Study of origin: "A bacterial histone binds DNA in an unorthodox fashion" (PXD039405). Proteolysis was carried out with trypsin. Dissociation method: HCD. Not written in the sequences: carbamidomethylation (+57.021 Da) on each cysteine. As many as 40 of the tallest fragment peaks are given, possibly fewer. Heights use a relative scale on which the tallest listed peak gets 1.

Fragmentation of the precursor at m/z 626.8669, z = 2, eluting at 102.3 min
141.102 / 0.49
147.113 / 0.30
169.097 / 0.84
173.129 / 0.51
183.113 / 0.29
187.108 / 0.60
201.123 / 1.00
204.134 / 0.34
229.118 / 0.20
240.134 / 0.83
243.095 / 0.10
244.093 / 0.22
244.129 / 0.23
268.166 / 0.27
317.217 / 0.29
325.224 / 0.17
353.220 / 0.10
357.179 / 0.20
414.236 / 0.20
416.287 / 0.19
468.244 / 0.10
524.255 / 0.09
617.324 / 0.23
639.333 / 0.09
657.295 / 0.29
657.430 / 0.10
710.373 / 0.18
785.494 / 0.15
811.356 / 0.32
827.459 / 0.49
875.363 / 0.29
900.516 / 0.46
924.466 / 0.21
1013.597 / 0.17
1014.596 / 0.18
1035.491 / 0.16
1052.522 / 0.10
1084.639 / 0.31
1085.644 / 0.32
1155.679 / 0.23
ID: PAAIDQLQVLGK
Reliability: 0.99
PTMs: none
Theoretical neutral mass: 1251.7187 Da
Precursor error: +0.4 ppm
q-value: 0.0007
Organism: Bdellovibrio bacteriovorus
Neutral mass: 1251.719 Da
Peak identities: 147.113 = y1+, 204.134 = y2+, 317.217 = y3+, 416.287 = y4+, 657.430 = y6+, 785.494 = y7+, 900.516 = y8+, 1013.597 = y9+, 1084.639 = y10+, 1155.679 = y11+, 169.097 = b2+, 240.134 = b3+, 353.220 = b4+, 468.244 = b5+, 187.108 = y2-NH3+, 141.102 = a2+, 325.224 = a4+, 201.123 = internal ID-CO, 229.118 = internal ID, 244.093 = internal DQ, 357.179 = internal IDQ, 1014.596 = y9+ isotope, 1085.644 = y10+ isotope